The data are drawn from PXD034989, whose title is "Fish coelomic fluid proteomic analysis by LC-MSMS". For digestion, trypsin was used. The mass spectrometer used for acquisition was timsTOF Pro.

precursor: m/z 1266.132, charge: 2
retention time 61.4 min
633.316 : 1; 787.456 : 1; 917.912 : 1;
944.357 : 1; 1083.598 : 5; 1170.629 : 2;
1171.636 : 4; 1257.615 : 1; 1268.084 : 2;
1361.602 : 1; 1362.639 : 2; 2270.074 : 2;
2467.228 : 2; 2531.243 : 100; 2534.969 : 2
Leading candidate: AVSQM[+15.9949]VEQMNQVSPQATEVTLPK, very weak; else AVSQMVEQM[+15.9949]NQVSPQATEVTLPK, very weak
Too few site-determining ions to place the modification firmly.
Neutral mass: 2530.249 Da
Fragment annotation under the best match:
y7 787.456
y10 1083.598
y11 1170.629
prec-NH3++ 1257.615
b12 1361.602
b21-H2O 2270.074
prec 2531.243